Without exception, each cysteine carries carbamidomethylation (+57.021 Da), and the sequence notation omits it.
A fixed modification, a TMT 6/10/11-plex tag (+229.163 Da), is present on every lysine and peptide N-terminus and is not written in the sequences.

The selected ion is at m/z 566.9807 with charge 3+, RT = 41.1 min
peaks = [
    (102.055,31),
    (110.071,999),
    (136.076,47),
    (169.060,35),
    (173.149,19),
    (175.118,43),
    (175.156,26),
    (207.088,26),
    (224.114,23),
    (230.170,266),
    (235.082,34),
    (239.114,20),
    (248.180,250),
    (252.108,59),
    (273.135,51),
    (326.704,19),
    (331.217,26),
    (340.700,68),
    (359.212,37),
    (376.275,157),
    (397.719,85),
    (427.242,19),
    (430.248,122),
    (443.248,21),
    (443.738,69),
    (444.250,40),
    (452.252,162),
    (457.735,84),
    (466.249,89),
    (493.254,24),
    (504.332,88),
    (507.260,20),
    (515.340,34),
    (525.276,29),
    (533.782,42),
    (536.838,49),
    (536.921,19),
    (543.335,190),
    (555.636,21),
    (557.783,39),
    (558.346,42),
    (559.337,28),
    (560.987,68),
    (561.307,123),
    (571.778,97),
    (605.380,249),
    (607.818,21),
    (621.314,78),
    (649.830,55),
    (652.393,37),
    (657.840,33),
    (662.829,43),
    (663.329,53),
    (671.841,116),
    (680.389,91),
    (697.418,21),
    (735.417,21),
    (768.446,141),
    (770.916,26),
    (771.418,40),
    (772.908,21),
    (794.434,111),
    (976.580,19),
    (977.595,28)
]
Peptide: EALHNHYTQK
Conf.: 99%
Mods: only the fixed ones
Molecular formula: C70[13C]8H121N19[15N]2O21
Theoretical neutral mass: 1697.9255 Da
Precursor error: -3.1 ppm
Share of listed intensity explained: 63%
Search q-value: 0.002
Termini: one end was not made by the enzyme
Peak annotations: [(102.055, "imm. E"), (110.071, "imm. H"), (136.076, "imm. Y"), (224.114, "int. HN-CO"), (230.170, "whole tag"), (252.108, "int. HN"), (331.217, "a1"), (340.700, "b4^2"), (359.212, "b1"), (376.275, "y1"), (397.719, "b5^2"), (430.248, "b2"), (444.250, "y5-H2O^2"), (457.735, "b6-NH3^2"), (466.249, "b6^2"), (504.332, "y2"), (515.340, "a3"), (543.335, "b3"), (561.307, "parent-NH3^3"), (605.380, "y3"), (652.393, "a4"), (680.389, "b4"), (768.446, "y4"), (794.434, "b5")]

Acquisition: The biological source of the sample is Bos taurus. Sample details: material: serum; time: 12-24 h after calving; mixed groups: retained placenta and physiologic puerperium samples plus pooled internal standard. Protease used: trypsin. Tandem mass spectra were obtained on Q Exactive.